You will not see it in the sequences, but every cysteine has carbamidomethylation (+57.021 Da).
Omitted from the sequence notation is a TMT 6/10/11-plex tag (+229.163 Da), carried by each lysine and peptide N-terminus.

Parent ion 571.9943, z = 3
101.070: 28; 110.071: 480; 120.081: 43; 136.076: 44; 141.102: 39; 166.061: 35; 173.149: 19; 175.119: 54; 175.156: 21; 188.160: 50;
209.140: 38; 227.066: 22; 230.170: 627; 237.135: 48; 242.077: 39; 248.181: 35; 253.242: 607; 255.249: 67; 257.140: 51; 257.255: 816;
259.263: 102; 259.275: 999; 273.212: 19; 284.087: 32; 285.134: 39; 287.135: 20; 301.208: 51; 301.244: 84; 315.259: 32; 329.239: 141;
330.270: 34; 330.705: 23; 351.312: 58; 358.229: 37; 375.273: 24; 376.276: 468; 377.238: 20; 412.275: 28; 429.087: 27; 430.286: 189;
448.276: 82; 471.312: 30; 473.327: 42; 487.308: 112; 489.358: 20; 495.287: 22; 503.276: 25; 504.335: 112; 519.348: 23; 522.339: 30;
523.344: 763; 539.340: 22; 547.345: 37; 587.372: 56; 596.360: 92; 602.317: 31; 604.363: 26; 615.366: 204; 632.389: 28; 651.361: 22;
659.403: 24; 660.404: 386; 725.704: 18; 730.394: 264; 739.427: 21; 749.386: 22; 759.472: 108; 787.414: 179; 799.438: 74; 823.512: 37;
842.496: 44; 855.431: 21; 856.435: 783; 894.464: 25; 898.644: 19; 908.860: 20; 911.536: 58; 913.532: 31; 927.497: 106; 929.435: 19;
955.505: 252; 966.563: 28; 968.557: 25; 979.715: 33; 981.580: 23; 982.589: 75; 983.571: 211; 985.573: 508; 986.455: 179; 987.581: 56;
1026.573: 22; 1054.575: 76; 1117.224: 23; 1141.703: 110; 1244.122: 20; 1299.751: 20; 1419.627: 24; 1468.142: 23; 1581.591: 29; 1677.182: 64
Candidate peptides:
  VTGQDGS(-18.01)VVHFK | 90%
Modified residues: dehydration on S7; Molecular formula: C72[13C]8H126N18[15N]2O21; Calculated mass: 1712.9615 Da; Explained intensity: 49%; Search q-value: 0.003; Protein match: Small ubiquitin-related modifier (MGAL_10B028071, A0A8B6BTU3); Protein positions: 22-33; Protein's organism: Mytilus galloprovincialis
Peak labels: 101.070: imm. Q | 110.071: imm. H | 120.081: imm. F | 209.140: int(VH-CO) | 230.170: cleaved tag | 237.135: int(VH) | 242.077: int(DGS(-18.01)) | 257.140: int(HF-CO) | 285.134: int(HF) | 287.135: int(TGQ) | 301.244: a1 | 329.239: b1 | 330.705: y3++ | 376.276: y1 | 412.275: b2-H2O | 430.286: b2 | 487.308: b3 | 523.344: y2 | 587.372: a4 | 615.366: b4 | 660.404: y3 | 730.394: b5 | 759.472: y4 | 787.414: b6 | 856.435: b7 | 955.505: b8 | 1026.573: a9 | 1054.575: b9

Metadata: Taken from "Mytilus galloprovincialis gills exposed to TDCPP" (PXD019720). The sample material stems from Mytilus galloprovincialis. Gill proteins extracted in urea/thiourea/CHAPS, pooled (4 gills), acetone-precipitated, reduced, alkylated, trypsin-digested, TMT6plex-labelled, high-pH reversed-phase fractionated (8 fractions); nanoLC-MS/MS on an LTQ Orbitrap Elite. Conditions of this sample: run type: fraction series; material: gills; mixed conditions: control, solvent control (acetone) and TDCPP 10 µg/L at 7 and 28 days; extract: high pH reversed-phase peptide fraction; fraction: fraction 7. The enzyme used for digestion was trypsin. Instrument used: LTQ Orbitrap Elite.